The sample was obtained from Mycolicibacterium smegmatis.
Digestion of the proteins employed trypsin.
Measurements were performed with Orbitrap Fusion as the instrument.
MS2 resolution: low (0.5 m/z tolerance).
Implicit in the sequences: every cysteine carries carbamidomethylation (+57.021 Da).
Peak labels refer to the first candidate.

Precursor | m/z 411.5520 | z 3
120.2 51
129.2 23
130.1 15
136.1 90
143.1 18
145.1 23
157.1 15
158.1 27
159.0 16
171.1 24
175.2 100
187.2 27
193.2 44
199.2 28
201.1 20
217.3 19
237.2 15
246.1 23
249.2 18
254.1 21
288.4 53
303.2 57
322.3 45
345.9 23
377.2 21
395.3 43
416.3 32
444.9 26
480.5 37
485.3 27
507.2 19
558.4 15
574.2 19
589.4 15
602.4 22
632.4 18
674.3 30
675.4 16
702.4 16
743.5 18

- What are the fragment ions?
  y1 = 175.2 | y4^2+ = 288.4 | y5^2+ = 345.9 | y7^2+ = 444.9 | y8^2+ = 480.5 | b2 = 145.1 | y1-18 = 157.1 | y1-17 = 158.1 | a3 = 246.1 | y6^2+ or b8^2+ = 395.3

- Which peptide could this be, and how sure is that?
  {"SGEAVVDMLRR": "firm"}

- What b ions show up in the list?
  b2.

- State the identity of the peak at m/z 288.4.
  It is y4^2+ at m/z 288.4: the last 4 residues (MLRR), charge 2+.

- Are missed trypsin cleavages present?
  The chain stayed uncut after R10, which makes 1.

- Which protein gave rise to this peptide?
  Dihydroxy-acid dehydratase (ilvD, I7FCR6), residues 250 to 260.